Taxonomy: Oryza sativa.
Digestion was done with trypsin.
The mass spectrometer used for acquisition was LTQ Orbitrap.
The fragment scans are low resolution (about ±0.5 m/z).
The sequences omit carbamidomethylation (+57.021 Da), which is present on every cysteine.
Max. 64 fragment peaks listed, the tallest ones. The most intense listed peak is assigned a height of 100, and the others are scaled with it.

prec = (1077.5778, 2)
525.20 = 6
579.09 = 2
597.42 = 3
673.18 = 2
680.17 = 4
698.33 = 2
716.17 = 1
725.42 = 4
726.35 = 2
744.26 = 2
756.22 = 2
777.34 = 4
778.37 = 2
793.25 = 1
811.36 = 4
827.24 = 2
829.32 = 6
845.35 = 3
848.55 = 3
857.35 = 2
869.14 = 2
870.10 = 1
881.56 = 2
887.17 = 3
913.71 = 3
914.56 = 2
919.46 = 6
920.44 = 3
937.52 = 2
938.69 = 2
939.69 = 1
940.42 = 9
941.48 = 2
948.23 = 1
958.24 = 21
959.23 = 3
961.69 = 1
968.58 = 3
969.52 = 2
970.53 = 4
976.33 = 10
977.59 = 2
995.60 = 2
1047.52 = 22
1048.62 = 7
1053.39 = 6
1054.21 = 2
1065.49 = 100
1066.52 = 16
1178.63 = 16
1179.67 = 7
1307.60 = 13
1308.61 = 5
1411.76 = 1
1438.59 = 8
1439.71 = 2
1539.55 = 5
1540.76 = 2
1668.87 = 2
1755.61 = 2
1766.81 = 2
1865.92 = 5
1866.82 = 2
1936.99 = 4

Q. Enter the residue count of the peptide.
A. Length: 21 residues.

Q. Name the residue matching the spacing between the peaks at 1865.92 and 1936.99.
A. Gap of 71.07 observed, consistent with residue mass 71.04 for alanine (A).

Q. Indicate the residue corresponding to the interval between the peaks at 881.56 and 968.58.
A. With a residue mass of 87.03, serine (S) matches the gap of 87.02.

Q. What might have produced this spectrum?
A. TILASETMEIPSGVTVHVAAK - 99%

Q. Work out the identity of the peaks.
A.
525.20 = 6 y5
579.09 = 2 ?
597.42 = 3 b6-H2O
673.18 = 2 ?
680.17 = 4 ?
698.33 = 2 ?
716.17 = 1 ?
725.42 = 4 y7
726.35 = 2 y7 M+1
744.26 = 2 ?
756.22 = 2 ?
777.34 = 4 ?
778.37 = 2 ?
793.25 = 1 ?
811.36 = 4 ?
827.24 = 2 ?
829.32 = 6 b8-H2O
845.35 = 3 ?
848.55 = 3 ?
857.35 = 2 ?
869.14 = 2 ?
870.10 = 1 ?
881.56 = 2 y9
887.17 = 3 ?
913.71 = 3 ?
914.56 = 2 ?
919.46 = 6 ?
920.44 = 3 ?
937.52 = 2 ?
938.69 = 2 ?
939.69 = 1 ?
940.42 = 9 ?
941.48 = 2 ?
948.23 = 1 ?
958.24 = 21 b9-H2O
959.23 = 3 b9-H2O M+1
961.69 = 1 ?
968.58 = 3 y10
969.52 = 2 y10 M+1
970.53 = 4 y19++
976.33 = 10 b9
977.59 = 2 ?
995.60 = 2 ?
1047.52 = 22 y11-H2O
1048.62 = 7 ?
1053.39 = 6 ?
1054.21 = 2 ?
1065.49 = 100 y11
1066.52 = 16 y11 M+1
1178.63 = 16 y12
1179.67 = 7 y12 M+1
1307.60 = 13 y13
1308.61 = 5 y13 M+1
1411.76 = 1 ?
1438.59 = 8 y14
1439.71 = 2 y14 M+1
1539.55 = 5 y15
1540.76 = 2 ?
1668.87 = 2 ?
1755.61 = 2 ?
1766.81 = 2 b17
1865.92 = 5 b18
1866.82 = 2 b18 M+1
1936.99 = 4 b19

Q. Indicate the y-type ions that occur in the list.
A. y5, y7, y9, y10, y11, y12, y13, y14, y15 and y19.

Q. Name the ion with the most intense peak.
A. The m/z 1065.49 peak is y11, meaning the last 11 residues (PSGVTVHVAAK), charge 1+.

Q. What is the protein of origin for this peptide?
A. Os02g0103700 protein (Os02g0103700, Q0E4R7), residues 3 to 23.